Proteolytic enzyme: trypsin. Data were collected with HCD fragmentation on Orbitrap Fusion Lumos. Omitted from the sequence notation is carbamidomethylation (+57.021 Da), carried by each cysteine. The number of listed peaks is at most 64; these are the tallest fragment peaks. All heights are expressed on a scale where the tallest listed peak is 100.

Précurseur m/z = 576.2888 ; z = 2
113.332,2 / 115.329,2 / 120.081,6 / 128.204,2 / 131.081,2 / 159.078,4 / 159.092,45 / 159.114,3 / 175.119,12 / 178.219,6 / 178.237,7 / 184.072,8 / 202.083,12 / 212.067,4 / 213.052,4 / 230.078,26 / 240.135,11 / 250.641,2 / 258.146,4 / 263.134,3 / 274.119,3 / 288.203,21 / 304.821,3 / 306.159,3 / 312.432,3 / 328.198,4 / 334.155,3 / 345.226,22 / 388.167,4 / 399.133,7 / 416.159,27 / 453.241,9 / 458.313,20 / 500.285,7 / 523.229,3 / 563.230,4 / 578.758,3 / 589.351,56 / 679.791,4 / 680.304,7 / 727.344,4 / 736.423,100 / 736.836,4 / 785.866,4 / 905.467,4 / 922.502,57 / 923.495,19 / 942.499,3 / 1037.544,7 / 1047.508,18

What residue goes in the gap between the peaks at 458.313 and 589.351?
Observed difference: 131.038. Matching residue: methionine (M). Residue mass: 131.040.

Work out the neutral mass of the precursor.
A neutral mass of 1150.563 Da follows from (m/z − 1.00728) × 2.

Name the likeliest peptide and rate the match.
1. NDWFMLGLR [0.99]

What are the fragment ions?
120.081 → F immonium
159.092 → W immonium
175.119 → y1
202.083 → a2
212.067 → b2-H2O
213.052 → b2-NH3
230.078 → b2
288.203 → y2
328.198 → y3-NH3
334.155 → int WF
345.226 → y3
388.167 → a3
399.133 → b3-NH3
416.159 → b3
453.241 → y7-NH3++
458.313 → y4
563.230 → b4
589.351 → y5
736.423 → y6
905.467 → y7-NH3
922.502 → y7
1037.544 → y8

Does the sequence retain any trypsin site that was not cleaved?
Zero.

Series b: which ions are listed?
b2, b3 and b4.

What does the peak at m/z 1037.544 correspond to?
m/z 1037.544 is due to y8, that is, the last 8 residues (DWFMLGLR), charge 1+.